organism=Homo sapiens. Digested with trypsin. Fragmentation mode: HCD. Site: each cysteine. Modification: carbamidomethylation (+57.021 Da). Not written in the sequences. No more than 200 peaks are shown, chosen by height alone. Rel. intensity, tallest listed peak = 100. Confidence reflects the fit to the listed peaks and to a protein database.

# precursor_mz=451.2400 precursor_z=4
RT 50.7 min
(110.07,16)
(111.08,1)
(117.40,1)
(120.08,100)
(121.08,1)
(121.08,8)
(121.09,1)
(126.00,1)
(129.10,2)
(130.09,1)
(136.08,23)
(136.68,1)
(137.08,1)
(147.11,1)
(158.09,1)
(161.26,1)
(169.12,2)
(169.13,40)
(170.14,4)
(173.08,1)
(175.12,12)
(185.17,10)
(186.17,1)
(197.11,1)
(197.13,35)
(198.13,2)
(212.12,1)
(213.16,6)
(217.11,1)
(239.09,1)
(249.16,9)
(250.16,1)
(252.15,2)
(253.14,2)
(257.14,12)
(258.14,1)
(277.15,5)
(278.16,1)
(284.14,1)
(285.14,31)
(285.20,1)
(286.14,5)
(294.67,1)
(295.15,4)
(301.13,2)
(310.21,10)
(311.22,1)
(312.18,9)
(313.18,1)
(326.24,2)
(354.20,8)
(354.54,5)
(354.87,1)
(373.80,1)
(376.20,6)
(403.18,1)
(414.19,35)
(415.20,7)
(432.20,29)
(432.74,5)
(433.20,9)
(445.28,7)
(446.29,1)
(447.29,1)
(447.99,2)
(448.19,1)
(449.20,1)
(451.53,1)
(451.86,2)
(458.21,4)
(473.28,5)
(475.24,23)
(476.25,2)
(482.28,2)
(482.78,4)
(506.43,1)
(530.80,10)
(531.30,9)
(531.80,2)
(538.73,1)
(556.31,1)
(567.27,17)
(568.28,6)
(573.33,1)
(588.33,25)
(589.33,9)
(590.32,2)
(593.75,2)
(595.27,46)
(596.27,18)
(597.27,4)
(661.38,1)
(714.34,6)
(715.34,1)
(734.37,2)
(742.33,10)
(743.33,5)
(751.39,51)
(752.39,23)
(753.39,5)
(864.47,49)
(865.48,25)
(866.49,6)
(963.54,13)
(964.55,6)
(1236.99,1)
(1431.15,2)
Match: HFFYFPVIYLYHR (0.90)
PTMs: none | Molecular formula: C94H120N20O17 | Monoisotopic mass: 1800.9140 Da | Organism: Homo sapiens
Assignments:
110.07  imm H
111.08  imm H isotope
120.08  imm F
121.08  imm F isotope
136.08  imm Y
137.08  imm Y isotope
158.09  y1-NH3+
169.13  PV-CO internal
170.14  PV-CO internal isotope
175.12  y1+
185.17  VI-CO internal
186.17  VI-CO internal isotope
197.13  PV internal
198.13  PV internal isotope
213.16  VI internal
249.16  IY-CO internal
250.16  IY-CO internal isotope
257.14  a2+
258.14  a2+ isotope
277.15  IY internal
278.16  IY internal isotope
285.14  b2+
286.14  b2+ isotope
294.67  y4++
295.15  y2-NH3+
301.13  YH internal
310.21  PVI internal
311.22  PVI internal isotope
312.18  y2+
313.18  y2+ isotope
354.20  y8+++
354.54  y8+++ isotope
354.87  y8+++ 2nd isotope
376.20  y5++
414.19  b3-H2O+
415.20  b3-H2O+ isotope
432.20  b3+
432.74  y6++
458.21  y3-NH3+
473.28  PVIY internal
475.24  y3+
476.25  y3+ isotope
482.28  y7++
530.80  y8++
531.30  y8++ isotope
531.80  y8++ 2nd isotope
567.27  a4+
568.28  a4+ isotope
588.33  y4+
589.33  y4+ isotope
595.27  b4+
596.27  b4+ isotope
597.27  b4+ 2nd isotope
714.34  a5+
715.34  a5+ isotope
734.37  y5-NH3+
742.33  b5+
743.33  b5+ isotope
751.39  y5+
752.39  y5+ isotope
753.39  y5+ 2nd isotope
864.47  y6+
865.48  y6+ isotope
866.49  y6+ 2nd isotope
963.54  y7+
964.55  y7+ isotope